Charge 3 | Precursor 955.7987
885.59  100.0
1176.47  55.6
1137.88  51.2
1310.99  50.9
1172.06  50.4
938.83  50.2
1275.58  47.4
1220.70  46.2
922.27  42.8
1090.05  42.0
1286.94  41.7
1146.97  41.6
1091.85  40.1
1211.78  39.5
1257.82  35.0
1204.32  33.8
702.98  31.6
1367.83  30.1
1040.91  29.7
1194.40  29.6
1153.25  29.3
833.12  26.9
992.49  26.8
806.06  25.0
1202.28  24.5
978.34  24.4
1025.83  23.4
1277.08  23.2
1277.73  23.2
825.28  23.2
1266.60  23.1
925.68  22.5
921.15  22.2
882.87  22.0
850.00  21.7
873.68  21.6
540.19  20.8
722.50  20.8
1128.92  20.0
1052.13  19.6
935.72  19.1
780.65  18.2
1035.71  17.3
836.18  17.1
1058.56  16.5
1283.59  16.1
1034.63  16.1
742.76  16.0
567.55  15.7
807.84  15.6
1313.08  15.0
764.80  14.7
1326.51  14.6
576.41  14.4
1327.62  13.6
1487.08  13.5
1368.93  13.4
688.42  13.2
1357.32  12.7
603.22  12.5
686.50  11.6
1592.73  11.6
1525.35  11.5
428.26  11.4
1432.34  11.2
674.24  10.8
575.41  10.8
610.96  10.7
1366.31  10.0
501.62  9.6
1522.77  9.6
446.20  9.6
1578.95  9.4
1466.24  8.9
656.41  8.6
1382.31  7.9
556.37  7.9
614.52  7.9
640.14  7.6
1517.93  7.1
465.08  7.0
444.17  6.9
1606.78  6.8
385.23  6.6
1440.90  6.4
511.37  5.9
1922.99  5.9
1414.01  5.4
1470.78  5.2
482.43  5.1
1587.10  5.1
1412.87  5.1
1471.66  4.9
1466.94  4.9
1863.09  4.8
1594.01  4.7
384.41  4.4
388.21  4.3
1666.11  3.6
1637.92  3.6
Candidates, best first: no reliable match

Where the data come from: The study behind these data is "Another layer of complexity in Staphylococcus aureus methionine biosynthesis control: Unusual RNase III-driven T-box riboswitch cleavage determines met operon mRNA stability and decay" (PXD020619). The sample comes from Staphylococcus aureus subsp. aureus str. Newman. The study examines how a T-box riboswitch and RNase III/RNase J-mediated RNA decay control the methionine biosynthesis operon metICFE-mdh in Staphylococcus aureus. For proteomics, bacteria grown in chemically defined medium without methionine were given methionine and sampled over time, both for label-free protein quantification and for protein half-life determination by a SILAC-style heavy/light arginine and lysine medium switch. Experimental condition: strain: Newman; material: cells; medium: chemically defined medium without methionine; treatment: methionine addition after methionine deprivation; dose: 10 mM methionine. The proteins were cleaved with trypsin. Fragment masses are of low resolution, good to about 0.5 m/z.